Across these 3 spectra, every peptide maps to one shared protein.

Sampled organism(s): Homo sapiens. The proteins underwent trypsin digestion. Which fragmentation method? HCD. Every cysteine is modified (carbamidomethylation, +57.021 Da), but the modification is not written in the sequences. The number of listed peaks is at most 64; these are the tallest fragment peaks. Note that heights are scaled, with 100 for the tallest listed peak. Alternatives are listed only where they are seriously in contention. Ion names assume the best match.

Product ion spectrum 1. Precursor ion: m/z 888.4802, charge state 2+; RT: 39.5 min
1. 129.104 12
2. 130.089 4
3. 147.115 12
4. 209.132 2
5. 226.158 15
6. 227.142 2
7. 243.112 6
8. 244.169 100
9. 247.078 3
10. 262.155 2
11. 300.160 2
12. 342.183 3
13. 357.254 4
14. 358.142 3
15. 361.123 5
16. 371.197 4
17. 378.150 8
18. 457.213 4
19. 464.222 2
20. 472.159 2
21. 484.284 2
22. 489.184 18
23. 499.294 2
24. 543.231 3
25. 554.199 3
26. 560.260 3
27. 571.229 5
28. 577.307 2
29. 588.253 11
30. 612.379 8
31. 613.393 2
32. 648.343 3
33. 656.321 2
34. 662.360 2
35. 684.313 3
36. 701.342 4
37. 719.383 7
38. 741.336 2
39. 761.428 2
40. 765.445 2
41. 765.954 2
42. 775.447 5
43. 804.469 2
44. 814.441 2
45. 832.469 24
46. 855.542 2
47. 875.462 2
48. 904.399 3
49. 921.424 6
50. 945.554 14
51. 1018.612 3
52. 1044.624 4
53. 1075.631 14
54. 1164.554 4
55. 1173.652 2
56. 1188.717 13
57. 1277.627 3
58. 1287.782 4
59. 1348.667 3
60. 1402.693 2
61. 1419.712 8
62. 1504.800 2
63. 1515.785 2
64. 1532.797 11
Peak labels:
* 147.115 = y1 +K
* 244.169 = y2 +P
* 357.254 = y3 +I
* 855.542 = y8
* 1018.612 = y9 +Y
* 1075.631 = y10 +G
* 1188.717 = y11 +L
* 1287.782 = y12 +V
* 765.445 = y14^2 +NQ
* 247.078 = b2 +MD
* 361.123 = b3 +N
* 489.184 = b4 +Q
* 588.253 = b5 +V
* 701.342 = b6 +L
* 921.424 = b8 +GY
* 1164.554 = b10 +KD
* 1277.627 = b11 +L
* 1348.667 = b12 +A
* 1419.712 = b13 +A
* 1532.797 = b14 +I
* 129.104 = y1-18
* 130.089 = y1-17
* 226.158 = y2-18
* 227.142 = y2-17
* 814.441 = y15-17^2
* 472.159 = b4-17
* 571.229 = b5-17
* 684.313 = b6-17
* 741.336 = b7-17
* 904.399 = b8-17
* 1402.693 = b13-17
* 1515.785 = b14-17
* 560.260 = a5
* 1504.800 = a14
* 243.112 = int(NQ)
* 300.160 = int(DLA)
* 342.183 = int(NQV)
* 358.142 = int(DNQ)
* 371.197 = int(DLAA)
* 457.213 = int(DNQV)
* 464.222 = int(GYKD)
Candidate: MDNQVLGYKDLAAIPK (prob. 0.99)

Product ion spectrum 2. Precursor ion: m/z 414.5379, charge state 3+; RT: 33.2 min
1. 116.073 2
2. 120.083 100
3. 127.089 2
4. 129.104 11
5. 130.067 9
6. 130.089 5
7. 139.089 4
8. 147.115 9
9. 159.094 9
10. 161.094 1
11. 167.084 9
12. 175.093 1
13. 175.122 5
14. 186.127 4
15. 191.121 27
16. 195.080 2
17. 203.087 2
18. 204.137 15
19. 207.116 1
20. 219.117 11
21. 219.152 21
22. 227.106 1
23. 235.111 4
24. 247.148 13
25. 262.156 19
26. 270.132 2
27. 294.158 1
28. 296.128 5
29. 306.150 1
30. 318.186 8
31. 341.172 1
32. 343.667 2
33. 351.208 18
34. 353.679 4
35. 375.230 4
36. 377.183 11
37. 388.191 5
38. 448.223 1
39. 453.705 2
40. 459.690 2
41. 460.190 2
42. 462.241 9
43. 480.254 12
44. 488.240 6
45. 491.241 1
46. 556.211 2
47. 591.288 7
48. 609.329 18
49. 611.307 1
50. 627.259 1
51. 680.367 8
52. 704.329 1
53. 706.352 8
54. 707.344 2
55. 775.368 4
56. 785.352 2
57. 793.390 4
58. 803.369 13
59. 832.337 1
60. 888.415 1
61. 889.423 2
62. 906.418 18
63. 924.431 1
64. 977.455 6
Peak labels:
* 147.115 = y1 +K
* 204.137 = y2 +G
* 351.208 = y3 +F
* 480.254 = y4 +E
* 706.352 = y6 +PE
* 353.679 = y6^2
* 793.390 = y7 +S
* 924.431 = y8 +M
* 247.148 = b2 +VF
* 318.186 = b3 +A
* 129.104 = y1-18
* 130.089 = y1-17
* 186.127 = y2-18
* 462.241 = y4-18
* 591.288 = y5-18
* 775.368 = y7-18
* 388.191 = y7-18^2
* 906.418 = y8-18
* 977.455 = y9-18
* 219.152 = a2
* 175.093 = int(AM-28)
* 191.121 = int(FA-28)
* 203.087 = int(AM)
* 219.117 = int(FA)
* 227.106 = int(PE)
* 120.083 = immonium F
Candidate: VFAMSPEEFGK (prob. 0.99)

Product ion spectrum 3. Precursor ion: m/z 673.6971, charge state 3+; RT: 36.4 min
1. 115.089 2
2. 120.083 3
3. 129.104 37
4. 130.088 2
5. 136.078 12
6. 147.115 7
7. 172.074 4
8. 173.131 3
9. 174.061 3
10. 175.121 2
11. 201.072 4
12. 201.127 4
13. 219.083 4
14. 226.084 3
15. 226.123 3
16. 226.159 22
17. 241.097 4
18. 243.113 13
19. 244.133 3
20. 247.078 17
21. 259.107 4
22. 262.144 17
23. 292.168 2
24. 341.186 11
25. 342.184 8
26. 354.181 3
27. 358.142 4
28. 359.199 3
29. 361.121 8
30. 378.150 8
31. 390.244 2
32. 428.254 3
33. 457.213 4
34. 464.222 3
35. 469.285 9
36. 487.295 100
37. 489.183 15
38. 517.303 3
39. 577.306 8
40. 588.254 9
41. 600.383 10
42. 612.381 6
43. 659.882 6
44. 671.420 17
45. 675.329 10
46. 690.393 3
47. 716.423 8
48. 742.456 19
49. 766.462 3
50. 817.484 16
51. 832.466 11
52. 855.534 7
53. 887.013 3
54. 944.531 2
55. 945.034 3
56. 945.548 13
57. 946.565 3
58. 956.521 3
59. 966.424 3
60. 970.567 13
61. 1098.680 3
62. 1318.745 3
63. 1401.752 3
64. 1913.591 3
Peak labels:
* 147.115 = y1 +K
* 262.144 = y2 +D
* 390.244 = y3 +K
* 487.295 = y4 +P
* 600.383 = y5 +I
* 671.420 = y6 +A
* 742.456 = y7 +A
* 855.534 = y8 +L
* 970.567 = y9 +D
* 1318.745 = y12 +GYK
* 659.882 = y12^2
* 716.423 = y13^2 +L
* 887.013 = y16^2 +NQV
* 944.531 = y17^2 +D
* 247.078 = b2 +MD
* 361.121 = b3 +N
* 489.183 = b4 +Q
* 588.254 = b5 +V
* 129.104 = y1-18
* 130.088 = y1-17
* 244.133 = y2-18
* 469.285 = y4-18
* 219.083 = a2
* 226.159 = int(PK)
* 243.113 = int(NQ)
* 292.168 = int(YK)
* 341.186 = int(PKD)
* 342.184 = int(NQV)
* 358.142 = int(DNQ)
* 428.254 = int(KDLA)
* 457.213 = int(DNQV)
* 464.222 = int(GYKD)
* 136.078 = immonium Y
* 945.034 = y17^2 13C
Candidate: MDNQVLGYKDLAAIPKDK (prob. 0.99)

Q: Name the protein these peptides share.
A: Dematin (DMTN, Q08495).

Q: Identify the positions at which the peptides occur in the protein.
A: MDNQVLGYKDLAAIPK (34-49), MDNQVLGYKDLAAIPKDK (34-51), VFAMSPEEFGK (379-389).

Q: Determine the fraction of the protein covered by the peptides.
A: 29 out of 405 residues (7%).